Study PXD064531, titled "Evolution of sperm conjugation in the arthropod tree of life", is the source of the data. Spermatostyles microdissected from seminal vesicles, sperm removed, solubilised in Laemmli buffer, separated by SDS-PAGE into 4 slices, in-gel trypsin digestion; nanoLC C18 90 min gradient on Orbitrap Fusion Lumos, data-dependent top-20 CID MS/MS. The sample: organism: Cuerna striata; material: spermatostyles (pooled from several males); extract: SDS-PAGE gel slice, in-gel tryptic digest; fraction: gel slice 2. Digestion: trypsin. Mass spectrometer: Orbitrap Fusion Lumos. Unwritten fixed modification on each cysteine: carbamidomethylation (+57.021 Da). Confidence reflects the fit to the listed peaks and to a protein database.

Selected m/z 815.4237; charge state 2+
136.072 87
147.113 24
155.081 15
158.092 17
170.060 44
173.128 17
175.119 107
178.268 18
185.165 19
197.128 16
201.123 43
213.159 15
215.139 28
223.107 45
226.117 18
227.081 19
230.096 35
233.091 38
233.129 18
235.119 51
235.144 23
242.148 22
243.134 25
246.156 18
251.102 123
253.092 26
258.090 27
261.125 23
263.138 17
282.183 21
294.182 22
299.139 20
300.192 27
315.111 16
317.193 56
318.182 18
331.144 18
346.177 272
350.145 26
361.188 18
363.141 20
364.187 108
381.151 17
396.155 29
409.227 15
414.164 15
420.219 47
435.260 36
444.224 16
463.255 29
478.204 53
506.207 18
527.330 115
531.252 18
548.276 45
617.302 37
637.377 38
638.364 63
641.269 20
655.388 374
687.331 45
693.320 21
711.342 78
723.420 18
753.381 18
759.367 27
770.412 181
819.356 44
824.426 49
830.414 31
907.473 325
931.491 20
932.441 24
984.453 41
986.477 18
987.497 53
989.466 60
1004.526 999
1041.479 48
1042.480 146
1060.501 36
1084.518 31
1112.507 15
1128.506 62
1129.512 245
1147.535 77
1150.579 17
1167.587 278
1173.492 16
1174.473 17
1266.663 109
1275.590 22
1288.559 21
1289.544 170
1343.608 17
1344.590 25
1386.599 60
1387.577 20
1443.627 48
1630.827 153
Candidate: YSIVYPHDQPLAAR, firm, 99%
Precursor error: +1.1 ppm
Explained intensity: 60%
Measured neutral mass: 1628.833 Da
Stretches of unproven order: Y1-S2, P10-L11
Matched peaks: y1 (175.119) | y2 (246.156) | y3 (317.193) | y5 (527.330) | y6 (655.388) | y7 (770.412) | y8 (907.473) | y9 (1004.526) | y10 (1167.587) | y11 (1266.663) | b2 (251.102) | b3 (364.187) | b4 (463.255) | y1-NH3 (158.092) | y6-NH3 (638.364) | y7-NH3 (753.381) | y9-NH3 (987.497) | b2-H2O (233.091) | b3-H2O (346.177) | a2 (223.107) | a4 (435.260) | int(SI-CO) (173.128) | int(IV-CO) (185.165) | int(SI) (201.123) | int(IV) (213.159) | int(QP) (226.117) | int(YP-CO) (233.129) | int(PH) (235.119) | int(VY-CO) (235.144) | int(HD) (253.092) | int(YP) (261.125) | int(VY) (263.138) | int(PLA) (282.183) | int(SIV) (300.192) | int(PHD) (350.145) | int(HDQ) (381.151) | int(PHDQ) (478.204)
Probable second peptide in the scan: WGPCSGCLYQSGTR, charge 2, m/z 814.85; its peaks: y4 (420.219) | y5 (548.276) | y6 (711.342) | y7 (824.426) | y8 (984.453) | y9 (1041.479) | y10 (1128.506)